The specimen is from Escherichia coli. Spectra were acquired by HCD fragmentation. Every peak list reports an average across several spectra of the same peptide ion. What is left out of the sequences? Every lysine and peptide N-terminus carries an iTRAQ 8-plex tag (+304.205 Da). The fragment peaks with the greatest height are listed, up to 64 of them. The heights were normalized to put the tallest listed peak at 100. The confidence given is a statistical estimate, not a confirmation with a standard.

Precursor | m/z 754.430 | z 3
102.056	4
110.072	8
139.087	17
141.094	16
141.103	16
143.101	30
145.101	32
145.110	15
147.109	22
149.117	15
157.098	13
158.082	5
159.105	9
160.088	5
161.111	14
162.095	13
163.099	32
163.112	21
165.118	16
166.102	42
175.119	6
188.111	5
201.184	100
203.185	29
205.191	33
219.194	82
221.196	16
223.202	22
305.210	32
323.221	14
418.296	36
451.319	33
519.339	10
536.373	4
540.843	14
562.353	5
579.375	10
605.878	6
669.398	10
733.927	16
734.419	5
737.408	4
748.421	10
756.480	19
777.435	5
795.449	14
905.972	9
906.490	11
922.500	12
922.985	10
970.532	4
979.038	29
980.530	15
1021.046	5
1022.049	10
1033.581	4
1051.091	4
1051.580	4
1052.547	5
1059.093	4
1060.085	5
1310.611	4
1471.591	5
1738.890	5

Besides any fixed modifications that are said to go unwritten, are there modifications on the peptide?
None.

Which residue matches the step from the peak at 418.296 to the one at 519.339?
The observed gap, 101.043, agrees with the residue mass of threonine (T), 101.048.

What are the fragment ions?
451.319,y1 +K
579.375,y2 +Q
795.449,y4 +SE
1052.547,y6 +QE
1310.611,y8 +EE
922.500,y10²⁺ +TK
418.296,b1 +L
519.339,b2 +T
540.843,b4²⁺ +KE
669.398,b6²⁺ +EQ
733.927,b7²⁺ +E
777.435,b8²⁺ +S
905.972,b10²⁺ +EQ
562.353,y2-NH3
906.490,y5-H2O
748.421,precursor-H2O³⁺
102.056,imm E
305.210,cleaved tag
734.419,b7²⁺ M+1

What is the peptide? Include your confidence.
LTKEEQESEQK
Certainty: 99%
Alternatives: none

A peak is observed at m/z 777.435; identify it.
The annotation at m/z 777.435 is b8²⁺, which stands for the first 8 residues (LTKEEQES), charge 2+.